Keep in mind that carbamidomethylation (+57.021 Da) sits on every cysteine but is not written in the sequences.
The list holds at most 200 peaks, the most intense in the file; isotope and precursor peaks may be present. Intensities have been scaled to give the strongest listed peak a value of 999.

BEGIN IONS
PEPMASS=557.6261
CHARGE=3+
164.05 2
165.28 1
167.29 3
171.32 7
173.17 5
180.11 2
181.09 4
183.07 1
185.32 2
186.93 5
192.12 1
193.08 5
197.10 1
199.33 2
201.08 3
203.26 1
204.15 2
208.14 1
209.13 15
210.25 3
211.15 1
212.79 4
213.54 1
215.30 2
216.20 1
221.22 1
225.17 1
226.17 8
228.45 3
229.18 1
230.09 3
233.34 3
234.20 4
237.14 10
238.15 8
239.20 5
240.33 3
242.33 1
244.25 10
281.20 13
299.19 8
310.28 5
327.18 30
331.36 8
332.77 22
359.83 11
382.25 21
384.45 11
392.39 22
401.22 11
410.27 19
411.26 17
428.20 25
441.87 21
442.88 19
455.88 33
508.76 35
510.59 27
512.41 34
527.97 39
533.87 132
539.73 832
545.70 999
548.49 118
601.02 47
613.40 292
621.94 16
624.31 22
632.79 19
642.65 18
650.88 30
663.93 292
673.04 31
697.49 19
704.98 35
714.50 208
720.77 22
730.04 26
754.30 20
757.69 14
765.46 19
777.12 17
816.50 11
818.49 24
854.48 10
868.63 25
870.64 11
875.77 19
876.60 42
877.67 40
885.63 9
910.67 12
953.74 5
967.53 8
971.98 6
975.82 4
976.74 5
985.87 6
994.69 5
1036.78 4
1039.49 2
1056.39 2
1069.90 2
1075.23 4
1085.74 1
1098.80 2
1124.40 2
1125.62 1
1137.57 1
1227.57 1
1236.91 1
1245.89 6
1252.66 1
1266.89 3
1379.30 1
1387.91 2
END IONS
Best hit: ENTTTTLFVYEKPK
Match probability: 0.90
Also possible: none found
Elemental formula: C76H119N17O25
Calculated monoisotopic mass: 1669.8563 Da
Intensity explained: 23%
Backbone bonds with an ion: 6 of 13
From protein: non-specific protein-tyrosine kinase (capB, A0A0H3K5M2)
Residues: 8-21
Ion assignments: b3-H2O at 327.18, y5^2 at 332.77, y6^2 at 382.25, b4-H2O at 428.20, y7^2 at 455.88, y8^2 at 512.41, y10^2 at 613.40, y11^2 at 663.93, y12^2 or b12^2 at 714.50

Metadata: The sample originates from Staphylococcus aureus subsp. aureus str. Newman. Proteolytic enzyme: trypsin. Fragment masses are of low resolution, good to about 0.5 m/z.